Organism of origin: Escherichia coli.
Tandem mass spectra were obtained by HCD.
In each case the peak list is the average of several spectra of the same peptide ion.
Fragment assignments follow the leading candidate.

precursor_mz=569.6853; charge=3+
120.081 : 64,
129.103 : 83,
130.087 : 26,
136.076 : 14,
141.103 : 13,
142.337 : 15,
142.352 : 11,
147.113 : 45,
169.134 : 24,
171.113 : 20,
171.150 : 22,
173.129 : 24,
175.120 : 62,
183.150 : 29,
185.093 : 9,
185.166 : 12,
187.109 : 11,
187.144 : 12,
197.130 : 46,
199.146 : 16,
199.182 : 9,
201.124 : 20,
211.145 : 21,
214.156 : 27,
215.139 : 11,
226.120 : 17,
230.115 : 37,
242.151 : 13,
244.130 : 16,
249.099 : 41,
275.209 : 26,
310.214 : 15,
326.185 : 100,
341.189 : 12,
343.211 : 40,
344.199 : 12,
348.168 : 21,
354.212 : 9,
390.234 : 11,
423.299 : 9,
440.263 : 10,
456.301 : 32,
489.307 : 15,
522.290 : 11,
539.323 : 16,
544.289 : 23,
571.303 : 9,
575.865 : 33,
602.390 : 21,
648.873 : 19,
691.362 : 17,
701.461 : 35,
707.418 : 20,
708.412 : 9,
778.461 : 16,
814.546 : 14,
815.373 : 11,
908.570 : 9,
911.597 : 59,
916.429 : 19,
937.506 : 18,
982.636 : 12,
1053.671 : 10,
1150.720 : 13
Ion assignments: y1-H2O 129.103 | y1-NH3 130.087 | y1 147.113 | y3-NH3²⁺ 187.109 | a2 214.156 | b2 242.151 | y2 275.209 | PIV internal 310.214 | TPAA internal 341.189 | y3 390.234 | PIVL internal 423.299 | y8²⁺ 456.301 | y4 489.307 | b5-H2O 539.323 | y11²⁺ 575.865 | y5 602.390 | y6 701.461 | b7-H2O 707.418 | b7-H2O 13C 708.412 | y7 814.546 | y8 911.597 | y9 982.636 | y10 1053.671 | y11 1150.720
Candidate sequences:
#1 QLLTTPAAPIVLVDKK, 0.99
Modifications: none
Explained intensity: 38%
Bond coverage: 12 of 15
Organism: Escherichia coli
Order taken from the database: Q1-L2, L3-T5